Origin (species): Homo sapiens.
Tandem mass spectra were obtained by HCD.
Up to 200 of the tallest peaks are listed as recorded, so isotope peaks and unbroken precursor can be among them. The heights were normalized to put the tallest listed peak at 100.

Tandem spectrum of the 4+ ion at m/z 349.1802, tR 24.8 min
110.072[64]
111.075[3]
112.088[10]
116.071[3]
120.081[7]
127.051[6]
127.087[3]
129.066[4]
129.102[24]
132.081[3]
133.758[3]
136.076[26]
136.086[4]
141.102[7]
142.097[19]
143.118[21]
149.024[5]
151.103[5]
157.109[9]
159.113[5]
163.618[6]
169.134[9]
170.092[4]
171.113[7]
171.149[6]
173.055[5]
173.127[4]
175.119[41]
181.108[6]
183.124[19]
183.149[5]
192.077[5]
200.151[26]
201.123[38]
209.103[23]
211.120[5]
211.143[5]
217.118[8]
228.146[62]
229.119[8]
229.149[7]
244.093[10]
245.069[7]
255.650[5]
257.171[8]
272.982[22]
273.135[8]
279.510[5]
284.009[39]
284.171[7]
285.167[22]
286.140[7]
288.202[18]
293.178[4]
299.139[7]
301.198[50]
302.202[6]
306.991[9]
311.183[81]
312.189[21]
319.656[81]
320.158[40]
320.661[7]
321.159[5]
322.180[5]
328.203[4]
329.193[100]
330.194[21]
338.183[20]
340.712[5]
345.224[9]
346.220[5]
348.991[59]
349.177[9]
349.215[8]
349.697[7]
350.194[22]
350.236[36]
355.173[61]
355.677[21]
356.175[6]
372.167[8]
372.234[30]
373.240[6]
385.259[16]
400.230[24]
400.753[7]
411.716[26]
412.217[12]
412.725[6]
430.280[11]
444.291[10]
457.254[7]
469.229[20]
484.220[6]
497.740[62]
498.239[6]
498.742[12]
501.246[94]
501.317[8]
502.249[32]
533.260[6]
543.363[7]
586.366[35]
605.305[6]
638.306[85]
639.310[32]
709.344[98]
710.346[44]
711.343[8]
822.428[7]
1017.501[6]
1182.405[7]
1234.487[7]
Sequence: RATAGDIAHYYR [0.99]
Modified residues: none | Formula: C61H92N20O18 | Calculated mass: 1392.6898 Da | Error: +1.3 ppm | Protein: Oxidative stress-induced growth inhibitor 1 (OSGIN1, Q9UJX0) | Residues: 169-180 | Organism: Homo sapiens | Observed mass: 1392.692 Da
Annotation: 175.12 y1; 338.18 y2; 501.25 y3; 638.31 y4; 319.66 y4 2+; 709.34 y5; 355.17 y5 2+; 822.43 y6; 411.72 y6 2+; 469.23 y7 2+; 497.74 y8 2+; 533.26 y9 2+; 228.15 b2; 329.19 b3; 400.23 b4; 457.25 b5; 157.11 y1-H2O; 484.22 y3-NH3; 211.12 b2-NH3; 311.18 b3-H2O; 200.15 a2; 301.20 a3; 372.23 a4; 129.07 AG internal; 173.06 GD internal; 181.11 AH-CO internal; 201.12 DI-CO internal; 209.10 AH internal; 229.12 DI internal; 244.09 AGD internal; 286.14 GDI internal; 372.17 AHY internal; 110.07 imm(H); 112.09 imm(R-NH3); 136.08 imm(Y); 111.08 imm(H) isotope; 229.15 b2 isotope; 302.20 a3 isotope; 312.19 b3-H2O isotope; 320.16 y4 2+ isotope; 320.66 y4 2+ 2nd isotope; 330.19 b3 isotope; 355.68 y5 2+ isotope; 356.18 y5 2+ 2nd isotope; 373.24 a4 isotope; 412.22 y6 2+ isotope; 498.24 y8 2+ isotope; 502.25 y3 isotope; 639.31 y4 isotope; 710.35 y5 isotope; 711.34 y5 2nd isotope